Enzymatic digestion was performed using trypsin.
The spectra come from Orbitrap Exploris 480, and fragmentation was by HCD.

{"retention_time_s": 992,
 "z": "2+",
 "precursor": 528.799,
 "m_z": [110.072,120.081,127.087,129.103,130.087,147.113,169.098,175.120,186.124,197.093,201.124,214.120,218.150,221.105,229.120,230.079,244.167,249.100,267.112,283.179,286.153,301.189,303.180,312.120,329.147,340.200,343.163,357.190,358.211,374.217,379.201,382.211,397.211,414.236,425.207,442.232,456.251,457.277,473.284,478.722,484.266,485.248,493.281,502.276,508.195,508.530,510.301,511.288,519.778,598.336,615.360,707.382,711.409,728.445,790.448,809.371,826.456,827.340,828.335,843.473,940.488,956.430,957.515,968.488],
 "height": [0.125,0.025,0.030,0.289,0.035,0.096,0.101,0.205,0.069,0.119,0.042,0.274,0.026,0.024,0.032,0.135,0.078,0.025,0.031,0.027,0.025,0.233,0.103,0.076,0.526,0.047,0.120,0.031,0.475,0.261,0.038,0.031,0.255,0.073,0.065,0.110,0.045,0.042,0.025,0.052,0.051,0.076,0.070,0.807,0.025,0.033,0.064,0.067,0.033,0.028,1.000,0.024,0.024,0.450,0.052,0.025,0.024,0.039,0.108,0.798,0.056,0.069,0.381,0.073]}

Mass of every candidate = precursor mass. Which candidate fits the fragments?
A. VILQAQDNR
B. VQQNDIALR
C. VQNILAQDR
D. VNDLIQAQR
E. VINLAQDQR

The answer is D. Matched b and y ions per candidate: 2 for A, 2 for B, 3 for C, 11 for D and 3 for E.

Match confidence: 99%
Peaks accounted for: 615.360 y5 | 502.276 y4 | 843.473 y7 | 329.147 b3 | 728.445 y6 | 957.515 y8 | 214.120 b2 | 374.217 y3 | 175.120 y1 | 230.079 int. ND | 343.163 int. NDL | 197.093 b2-NH3 | 442.232 b4 | 303.180 y2 | 312.120 b3-NH3 | 485.248 y4-NH3 | 414.236 a4 | 186.124 a2 | 425.207 b4-NH3 | 940.488 y8-NH3 | 484.266 y4-H2O | 456.251 int. NDLI | 201.124 int. DL-CO | 229.120 int. DL | 357.190 y3-NH3 | 598.336 y5-NH3 | 286.153 y2-NH3